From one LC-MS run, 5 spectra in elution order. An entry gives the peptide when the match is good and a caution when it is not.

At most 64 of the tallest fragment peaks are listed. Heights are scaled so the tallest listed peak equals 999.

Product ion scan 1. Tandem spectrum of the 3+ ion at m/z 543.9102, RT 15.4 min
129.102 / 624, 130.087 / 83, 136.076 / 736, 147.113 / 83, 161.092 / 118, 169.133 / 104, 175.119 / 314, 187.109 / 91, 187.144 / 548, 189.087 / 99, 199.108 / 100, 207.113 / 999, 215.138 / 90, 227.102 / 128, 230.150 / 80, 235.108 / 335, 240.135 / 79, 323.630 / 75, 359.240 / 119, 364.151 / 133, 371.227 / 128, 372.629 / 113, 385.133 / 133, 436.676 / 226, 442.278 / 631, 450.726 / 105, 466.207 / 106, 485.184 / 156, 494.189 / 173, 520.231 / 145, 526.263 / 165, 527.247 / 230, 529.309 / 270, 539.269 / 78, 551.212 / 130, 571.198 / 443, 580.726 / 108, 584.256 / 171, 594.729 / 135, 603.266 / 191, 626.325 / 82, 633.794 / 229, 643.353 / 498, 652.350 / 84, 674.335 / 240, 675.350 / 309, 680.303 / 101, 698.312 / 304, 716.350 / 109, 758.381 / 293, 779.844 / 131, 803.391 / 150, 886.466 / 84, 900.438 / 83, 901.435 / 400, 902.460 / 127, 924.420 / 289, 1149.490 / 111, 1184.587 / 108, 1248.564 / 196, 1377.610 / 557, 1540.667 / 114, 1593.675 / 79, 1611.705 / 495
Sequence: AYEVAGDKDNSPVAR and a calcium ion in place of two protons (+37.947 Da), position not fixed by the fragments (fairly confident, 90%)
Fragment matches:
129.102 / 624 ?, 130.087 / 83 ?, 136.076 / 736 immonium Y, 147.113 / 83 ?, 161.092 / 118 ?, 169.133 / 104 ?, 175.119 / 314 y1, 187.109 / 91 ?, 187.144 / 548 ?, 189.087 / 99 ?, 199.108 / 100 ?, 207.113 / 999 a2, 215.138 / 90 ?, 227.102 / 128 ?, 230.150 / 80 ?, 235.108 / 335 b2, 240.135 / 79 ?, 323.630 / 75 ?, 359.240 / 119 ?, 364.151 / 133 b3, 371.227 / 128 ?, 372.629 / 113 ?, 385.133 / 133 ?, 436.676 / 226 b8 2+, 442.278 / 631 y4, 450.726 / 105 ?, 466.207 / 106 ?, 485.184 / 156 b9-H2O 2+, 494.189 / 173 b9 2+, 520.231 / 145 y9 2+, 526.263 / 165 ?, 527.247 / 230 ?, 529.309 / 270 y5, 539.269 / 78 ?, 551.212 / 130 b10 2+, 571.198 / 443 ?, 580.726 / 108 ?, 584.256 / 171 y11 2+, 594.729 / 135 b11 2+, 603.266 / 191 ?, 626.325 / 82 y6-NH3, 633.794 / 229 y12 2+, 643.353 / 498 y6, 652.350 / 84 ?, 674.335 / 240 ?, 675.350 / 309 ?, 680.303 / 101 ?, 698.312 / 304 y13 2+, 716.350 / 109 ?, 758.381 / 293 y7, 779.844 / 131 y14 2+, 803.391 / 150 ?, 886.466 / 84 y8, 900.438 / 83 ?, 901.435 / 400 ?, 902.460 / 127 ?, 924.420 / 289 ?, 1149.490 / 111 y11-H2O, 1184.587 / 108 ?, 1248.564 / 196 y12-H2O, 1377.610 / 557 y13-H2O, 1540.667 / 114 y14-H2O, 1593.675 / 79 ?, 1611.705 / 495 ?

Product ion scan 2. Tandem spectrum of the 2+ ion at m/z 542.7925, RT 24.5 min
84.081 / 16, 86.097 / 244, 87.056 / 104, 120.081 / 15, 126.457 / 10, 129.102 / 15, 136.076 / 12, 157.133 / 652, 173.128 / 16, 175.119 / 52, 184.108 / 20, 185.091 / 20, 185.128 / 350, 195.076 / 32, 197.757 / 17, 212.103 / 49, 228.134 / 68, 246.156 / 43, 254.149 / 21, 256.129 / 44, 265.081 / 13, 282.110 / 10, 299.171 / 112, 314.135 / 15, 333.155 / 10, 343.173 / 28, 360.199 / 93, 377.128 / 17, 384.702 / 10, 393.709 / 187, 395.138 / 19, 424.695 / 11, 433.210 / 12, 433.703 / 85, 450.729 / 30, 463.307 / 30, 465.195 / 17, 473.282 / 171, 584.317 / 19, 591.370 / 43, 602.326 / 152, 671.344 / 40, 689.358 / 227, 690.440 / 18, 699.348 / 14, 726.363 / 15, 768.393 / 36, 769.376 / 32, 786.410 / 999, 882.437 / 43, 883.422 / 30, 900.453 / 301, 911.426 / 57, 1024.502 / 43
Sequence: AINPSELNAR (confident, 99%)
Elemental formula: C45H77N15O16
Intensity explained: 87%
Residues whose order the peaks leave open: A1-I2
Fragment matches:
84.081 / 16 ?, 86.097 / 244 immonium L/I, 87.056 / 104 immonium N, 120.081 / 15 ?, 126.457 / 10 ?, 129.102 / 15 ?, 136.076 / 12 ?, 157.133 / 652 a2, 173.128 / 16 ?, 175.119 / 52 y1, 184.108 / 20 internal NP-CO, 185.091 / 20 internal PS, 185.128 / 350 b2, 195.076 / 32 ?, 197.757 / 17 ?, 212.103 / 49 internal NP, 228.134 / 68 internal IN, 246.156 / 43 y2, 254.149 / 21 ?, 256.129 / 44 ?, 265.081 / 13 ?, 282.110 / 10 ?, 299.171 / 112 b3, 314.135 / 15 internal PSE, 333.155 / 10 ?, 343.173 / 28 y3-NH3, 360.199 / 93 y3, 377.128 / 17 ?, 384.702 / 10 y7-H2O 2+, 393.709 / 187 y7 2+, 395.138 / 19 ?, 424.695 / 11 ?, 433.210 / 12 ?, 433.703 / 85 ?, 450.729 / 30 y8 2+, 463.307 / 30 ?, 465.195 / 17 ?, 473.282 / 171 y4, 584.317 / 19 y5-H2O, 591.370 / 43 ?, 602.326 / 152 y5, 671.344 / 40 y6-H2O, 689.358 / 227 y6, 690.440 / 18 ?, 699.348 / 14 ?, 726.363 / 15 ?, 768.393 / 36 y7-H2O, 769.376 / 32 y7-NH3, 786.410 / 999 y7, 882.437 / 43 y8-H2O, 883.422 / 30 y8-NH3, 900.453 / 301 y8, 911.426 / 57 ?, 1024.502 / 43 ?

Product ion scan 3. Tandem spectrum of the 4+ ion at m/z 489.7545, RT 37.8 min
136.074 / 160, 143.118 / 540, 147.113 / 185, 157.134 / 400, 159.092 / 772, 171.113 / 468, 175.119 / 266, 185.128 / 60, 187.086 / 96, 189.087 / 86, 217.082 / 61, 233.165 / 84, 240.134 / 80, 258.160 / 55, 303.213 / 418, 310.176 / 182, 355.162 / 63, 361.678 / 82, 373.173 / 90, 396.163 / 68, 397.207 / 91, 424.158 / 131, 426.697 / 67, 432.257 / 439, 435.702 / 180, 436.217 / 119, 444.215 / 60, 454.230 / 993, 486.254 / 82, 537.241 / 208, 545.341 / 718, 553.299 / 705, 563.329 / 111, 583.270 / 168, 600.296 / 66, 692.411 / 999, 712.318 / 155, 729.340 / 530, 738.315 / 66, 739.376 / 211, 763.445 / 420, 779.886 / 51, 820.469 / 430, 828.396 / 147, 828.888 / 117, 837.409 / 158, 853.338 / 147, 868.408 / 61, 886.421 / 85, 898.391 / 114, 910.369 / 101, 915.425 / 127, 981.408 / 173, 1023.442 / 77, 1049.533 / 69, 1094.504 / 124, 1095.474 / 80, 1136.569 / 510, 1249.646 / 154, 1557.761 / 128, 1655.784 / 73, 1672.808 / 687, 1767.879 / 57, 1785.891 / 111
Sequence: VALN(+0.98)GNHLSNDGAFIEKR (tentative, 60%); VALNGN(+0.98)HLSNDGAFIEKR (doubtful, 30%)
The peaks do not settle the modification site.
Fragment matches (top candidate):
136.074 / 160 ?, 143.118 / 540 a2, 147.113 / 185 ?, 157.134 / 400 internal AL-CO, 159.092 / 772 ?, 171.113 / 468 b2, 175.119 / 266 y1, 185.128 / 60 internal AL, 187.086 / 96 ?, 189.087 / 86 ?, 217.082 / 61 ?, 233.165 / 84 ?, 240.134 / 80 ?, 258.160 / 55 ?, 303.213 / 418 y2, 310.176 / 182 ?, 355.162 / 63 ?, 361.678 / 82 ?, 373.173 / 90 ?, 396.163 / 68 ?, 397.207 / 91 ?, 424.158 / 131 internal N(+0.98)GNH, 426.697 / 67 ?, 432.257 / 439 y3, 435.702 / 180 ?, 436.217 / 119 ?, 444.215 / 60 ?, 454.230 / 993 b9 2+, 486.254 / 82 ?, 537.241 / 208 ?, 545.341 / 718 y4, 553.299 / 705 ?, 563.329 / 111 ?, 583.270 / 168 ?, 600.296 / 66 ?, 692.411 / 999 y5, 712.318 / 155 ?, 729.340 / 530 ?, 738.315 / 66 ?, 739.376 / 211 ?, 763.445 / 420 y6, 779.886 / 51 ?, 820.469 / 430 y7, 828.396 / 147 y15-NH3 2+, 828.888 / 117 ?, 837.409 / 158 ?, 853.338 / 147 ?, 868.408 / 61 ?, 886.421 / 85 ?, 898.391 / 114 ?, 910.369 / 101 ?, 915.425 / 127 ?, 981.408 / 173 ?, 1023.442 / 77 ?, 1049.533 / 69 y9, 1094.504 / 124 ?, 1095.474 / 80 ?, 1136.569 / 510 y10, 1249.646 / 154 y11, 1557.761 / 128 y14, 1655.784 / 73 y15-NH3, 1672.808 / 687 y15, 1767.879 / 57 y16-H2O, 1785.891 / 111 y16

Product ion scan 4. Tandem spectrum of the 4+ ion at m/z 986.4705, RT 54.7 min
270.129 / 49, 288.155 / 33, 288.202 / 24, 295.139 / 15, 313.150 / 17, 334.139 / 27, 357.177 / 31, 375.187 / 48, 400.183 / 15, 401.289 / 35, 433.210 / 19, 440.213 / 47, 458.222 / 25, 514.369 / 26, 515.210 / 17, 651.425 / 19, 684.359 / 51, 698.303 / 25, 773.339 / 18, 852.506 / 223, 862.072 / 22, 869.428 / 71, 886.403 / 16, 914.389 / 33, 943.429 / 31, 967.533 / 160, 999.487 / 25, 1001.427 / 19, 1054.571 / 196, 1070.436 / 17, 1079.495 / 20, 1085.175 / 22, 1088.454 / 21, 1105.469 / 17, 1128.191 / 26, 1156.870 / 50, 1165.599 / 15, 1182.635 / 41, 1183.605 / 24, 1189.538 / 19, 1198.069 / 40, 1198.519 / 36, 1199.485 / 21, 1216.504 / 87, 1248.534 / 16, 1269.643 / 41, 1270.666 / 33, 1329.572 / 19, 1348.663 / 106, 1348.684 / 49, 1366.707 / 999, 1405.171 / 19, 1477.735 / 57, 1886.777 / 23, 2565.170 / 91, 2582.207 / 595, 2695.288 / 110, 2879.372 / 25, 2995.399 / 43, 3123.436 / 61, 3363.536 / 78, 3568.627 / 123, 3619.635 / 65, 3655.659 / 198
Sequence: SSLSTSQEEDALLPARDEESESSQPSQSN(+0.98)SNHLLLR (fairly confident, 90%)
Elemental formula: C160H260N48O68
Intensity explained: 74%
Residues whose order the peaks leave open: S1-L3, T5-E8, E9-D10, A11-L12, P14-Q24, S30-N31, L35-R36
Fragment matches:
270.129 / 49 ?, 288.155 / 33 b3, 288.202 / 24 y2, 295.139 / 15 internal SQP-H2O, 313.150 / 17 internal SQP, 334.139 / 27 ?, 357.177 / 31 b4-H2O, 375.187 / 48 b4, 400.183 / 15 internal SSQP, 401.289 / 35 y3, 433.210 / 19 ?, 440.213 / 47 ?, 458.222 / 25 b5-H2O, 514.369 / 26 y4, 515.210 / 17 internal PSQSN(+0.98), 651.425 / 19 y5, 684.359 / 51 ?, 698.303 / 25 ?, 773.339 / 18 ?, 852.506 / 223 y7, 862.072 / 22 ?, 869.428 / 71 ?, 886.403 / 16 ?, 914.389 / 33 ?, 943.429 / 31 ?, 967.533 / 160 y8, 999.487 / 25 ?, 1001.427 / 19 ?, 1054.571 / 196 y9, 1070.436 / 17 ?, 1079.495 / 20 ?, 1085.175 / 22 ?, 1088.454 / 21 ?, 1105.469 / 17 ?, 1128.191 / 26 ?, 1156.870 / 50 ?, 1165.599 / 15 y10-NH3, 1182.635 / 41 y10, 1183.605 / 24 ?, 1189.538 / 19 ?, 1198.069 / 40 ?, 1198.519 / 36 ?, 1199.485 / 21 ?, 1216.504 / 87 ?, 1248.534 / 16 ?, 1269.643 / 41 y11, 1270.666 / 33 ?, 1329.572 / 19 ?, 1348.663 / 106 ?, 1348.684 / 49 y12-H2O, 1366.707 / 999 y12, 1405.171 / 19 ?, 1477.735 / 57 y13-NH3, 1886.777 / 23 ?, 2565.170 / 91 y23-NH3, 2582.207 / 595 y23, 2695.288 / 110 y24, 2879.372 / 25 y26, 2995.399 / 43 ?, 3123.436 / 61 y28, 3363.536 / 78 y30-NH3, 3568.627 / 123 y32, 3619.635 / 65 ?, 3655.659 / 198 b34

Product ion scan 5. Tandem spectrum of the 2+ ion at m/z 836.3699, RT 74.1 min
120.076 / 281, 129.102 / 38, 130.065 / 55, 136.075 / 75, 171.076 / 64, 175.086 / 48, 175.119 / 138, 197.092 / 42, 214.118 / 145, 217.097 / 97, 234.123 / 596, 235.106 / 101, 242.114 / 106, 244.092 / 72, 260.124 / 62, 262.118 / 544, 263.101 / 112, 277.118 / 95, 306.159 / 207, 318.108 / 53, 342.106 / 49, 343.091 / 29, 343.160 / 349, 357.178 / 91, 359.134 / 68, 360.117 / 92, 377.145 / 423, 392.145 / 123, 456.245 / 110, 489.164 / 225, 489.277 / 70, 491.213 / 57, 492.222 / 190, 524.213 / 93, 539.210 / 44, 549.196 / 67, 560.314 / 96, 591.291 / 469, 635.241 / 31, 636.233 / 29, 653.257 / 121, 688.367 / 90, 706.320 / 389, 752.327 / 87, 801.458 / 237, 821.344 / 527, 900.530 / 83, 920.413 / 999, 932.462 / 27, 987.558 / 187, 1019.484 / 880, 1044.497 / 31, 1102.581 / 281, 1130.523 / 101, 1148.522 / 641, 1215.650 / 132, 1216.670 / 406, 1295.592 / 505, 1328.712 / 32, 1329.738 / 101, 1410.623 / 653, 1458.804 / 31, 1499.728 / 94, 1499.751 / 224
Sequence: NFDFEVVDDVGEMR (confident, 99%)
Elemental formula: C72H106N18O26S
Intensity explained: 67%
Residues whose order the peaks leave open: N1-F2, G11-E12
Fragment matches:
120.076 / 281 ?, 129.102 / 38 ?, 130.065 / 55 ?, 136.075 / 75 ?, 171.076 / 64 ?, 175.086 / 48 ?, 175.119 / 138 y1, 197.092 / 42 ?, 214.118 / 145 ?, 217.097 / 97 ?, 234.123 / 596 a2, 235.106 / 101 internal FD-CO, 242.114 / 106 ?, 244.092 / 72 ?, 260.124 / 62 ?, 262.118 / 544 b2, 263.101 / 112 internal FD, 277.118 / 95 internal FE, 306.159 / 207 y2, 318.108 / 53 ?, 342.106 / 49 ?, 343.091 / 29 ?, 343.160 / 349 ?, 357.178 / 91 ?, 359.134 / 68 b3-H2O, 360.117 / 92 b3-NH3, 377.145 / 423 b3, 392.145 / 123 internal DFE, 456.245 / 110 ?, 489.164 / 225 ?, 489.277 / 70 ?, 491.213 / 57 internal DFEV, 492.222 / 190 y4, 524.213 / 93 b4, 539.210 / 44 internal FDFE, 549.196 / 67 ?, 560.314 / 96 ?, 591.291 / 469 y5, 635.241 / 31 b5-H2O, 636.233 / 29 b5-NH3, 653.257 / 121 b5, 688.367 / 90 ?, 706.320 / 389 y6, 752.327 / 87 b6, 801.458 / 237 ?, 821.344 / 527 y7, 900.530 / 83 ?, 920.413 / 999 y8, 932.462 / 27 ?, 987.558 / 187 ?, 1019.484 / 880 y9, 1044.497 / 31 ?, 1102.581 / 281 ?, 1130.523 / 101 y10-H2O, 1148.522 / 641 y10, 1215.650 / 132 ?, 1216.670 / 406 ?, 1295.592 / 505 y11, 1328.712 / 32 ?, 1329.738 / 101 ?, 1410.623 / 653 y12, 1458.804 / 31 ?, 1499.728 / 94 ?, 1499.751 / 224 ?

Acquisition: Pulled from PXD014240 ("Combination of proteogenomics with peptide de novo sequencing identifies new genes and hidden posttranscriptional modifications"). Sample source (organism): Sordaria macrospora. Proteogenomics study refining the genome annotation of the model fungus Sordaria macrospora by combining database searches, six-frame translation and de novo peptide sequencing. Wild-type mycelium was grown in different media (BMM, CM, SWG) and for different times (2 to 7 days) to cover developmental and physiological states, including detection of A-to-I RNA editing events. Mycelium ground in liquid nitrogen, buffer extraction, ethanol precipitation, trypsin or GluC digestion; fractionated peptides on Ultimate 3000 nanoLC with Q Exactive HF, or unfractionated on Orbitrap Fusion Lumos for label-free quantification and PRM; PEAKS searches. Recorded for this sample: strain: R19027 (wild type); genotype: wild type; genome: PRJNA391581; material: mycelium; time: 7 days; medium: BMM liquid medium; method: trypsin digestion, pH 8. Digested with trypsin.